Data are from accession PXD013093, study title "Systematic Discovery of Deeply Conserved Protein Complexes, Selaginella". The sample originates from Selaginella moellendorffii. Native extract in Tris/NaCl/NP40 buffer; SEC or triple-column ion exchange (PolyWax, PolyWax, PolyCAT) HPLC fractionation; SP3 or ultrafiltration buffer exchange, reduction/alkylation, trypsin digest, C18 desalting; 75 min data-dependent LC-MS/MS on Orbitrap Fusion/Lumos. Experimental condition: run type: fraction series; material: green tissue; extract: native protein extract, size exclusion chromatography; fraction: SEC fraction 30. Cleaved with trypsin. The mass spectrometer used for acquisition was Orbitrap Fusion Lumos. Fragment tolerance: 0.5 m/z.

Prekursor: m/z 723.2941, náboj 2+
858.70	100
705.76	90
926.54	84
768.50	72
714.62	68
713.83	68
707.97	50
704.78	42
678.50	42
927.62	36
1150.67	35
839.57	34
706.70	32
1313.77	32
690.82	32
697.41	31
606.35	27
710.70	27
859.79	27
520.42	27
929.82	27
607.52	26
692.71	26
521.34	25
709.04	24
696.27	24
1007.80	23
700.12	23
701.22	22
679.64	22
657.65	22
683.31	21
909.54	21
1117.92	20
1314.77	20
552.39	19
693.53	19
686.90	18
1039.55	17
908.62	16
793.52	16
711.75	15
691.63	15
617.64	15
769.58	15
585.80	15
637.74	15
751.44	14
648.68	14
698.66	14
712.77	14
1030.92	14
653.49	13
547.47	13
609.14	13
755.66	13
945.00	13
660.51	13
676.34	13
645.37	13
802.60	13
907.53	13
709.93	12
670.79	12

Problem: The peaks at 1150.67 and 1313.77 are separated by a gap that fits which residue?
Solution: The gap is 163.10, which matches tyrosine (Y), residue mass 163.06.

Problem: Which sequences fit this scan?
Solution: EYNISADNNEYN
Est. probability: 99%

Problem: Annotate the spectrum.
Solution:
926.54	y8
768.50	y6
714.62	precursor-18^2+
678.50	b6
927.62	y8 13C
1150.67	b10
839.57	y7
1313.77	b11
520.42	b4
679.64	b6 13C
909.54	y8-17
1314.77	b11 13C
1039.55	y9
793.52	b7
769.58	y6 13C
751.44	y6-17
653.49	y5
660.51	b6-18
907.53	b8

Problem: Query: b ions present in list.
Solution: b4, b6, b7, b8, b10 and b11.